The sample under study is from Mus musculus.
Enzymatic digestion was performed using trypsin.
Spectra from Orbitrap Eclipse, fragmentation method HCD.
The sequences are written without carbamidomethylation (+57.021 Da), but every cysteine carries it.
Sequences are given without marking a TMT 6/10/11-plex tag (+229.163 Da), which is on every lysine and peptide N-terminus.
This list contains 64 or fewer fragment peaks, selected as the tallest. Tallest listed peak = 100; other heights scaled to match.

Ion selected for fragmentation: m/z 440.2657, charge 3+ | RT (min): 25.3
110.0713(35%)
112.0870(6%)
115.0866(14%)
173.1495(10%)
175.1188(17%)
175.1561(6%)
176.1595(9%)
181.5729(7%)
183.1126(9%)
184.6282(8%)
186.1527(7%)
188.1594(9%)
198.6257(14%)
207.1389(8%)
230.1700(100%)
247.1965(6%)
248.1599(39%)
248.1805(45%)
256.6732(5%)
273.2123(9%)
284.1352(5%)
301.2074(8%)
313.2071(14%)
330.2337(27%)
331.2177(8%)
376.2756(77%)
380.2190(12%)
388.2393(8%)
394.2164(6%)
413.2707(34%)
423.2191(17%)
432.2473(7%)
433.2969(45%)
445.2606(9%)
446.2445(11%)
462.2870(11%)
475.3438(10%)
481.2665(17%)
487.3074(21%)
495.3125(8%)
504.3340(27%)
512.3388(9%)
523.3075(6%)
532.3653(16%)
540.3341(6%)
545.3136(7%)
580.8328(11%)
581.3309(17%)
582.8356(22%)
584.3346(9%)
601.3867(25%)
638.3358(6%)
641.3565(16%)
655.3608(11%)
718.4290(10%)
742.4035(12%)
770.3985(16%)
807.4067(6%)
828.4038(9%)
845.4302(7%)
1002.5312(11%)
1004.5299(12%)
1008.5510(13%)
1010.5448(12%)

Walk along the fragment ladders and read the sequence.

For the precursor at m/z 440.2657 in charge state 3+, the neutral mass is 1317.775 Da.

y series, C-terminal end first, starting from the mass of water plus a proton (19.018):
y1 376.2756: +357.2578 = K(+229.16)
y2 433.2969: +57.0213 = G
y3 532.3653: +99.0684 = V
y ion 718.4290: +186.0637 = a gap that could be W, or A + D, or E + G
Last y ion to whole peptide (MH+): 600.35 = a gap, not read here

For the b series, read from the N-terminus and start from a proton (1.007):
b1 301.2074: +300.2001 = A with the terminal +229.16
b2 388.2393: +87.0319 = S
b3 445.2606: +57.0213 = G

b 445.2606 plus y 718.4290 differs from the neutral mass plus two protons by 156.10 = R

Result: ASGR[186.0637]VGK, incomplete where a mass is shown.

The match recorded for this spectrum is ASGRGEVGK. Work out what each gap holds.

186.0637: GE, 186.064 by calculation
Total: 1317.777 Da calculated, 1317.775 Da from the precursor.

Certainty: 0.99
Peak labels:
376.28  y1
433.30  y2
532.37  y3
718.43  y5
301.21  b1
388.24  b2
445.26  b3
394.22  b6++
584.33  b4-NH3
641.36  b5-NH3
770.40  b6-NH3
273.21  a1
112.09  immonium R-NH3
230.17  tag ion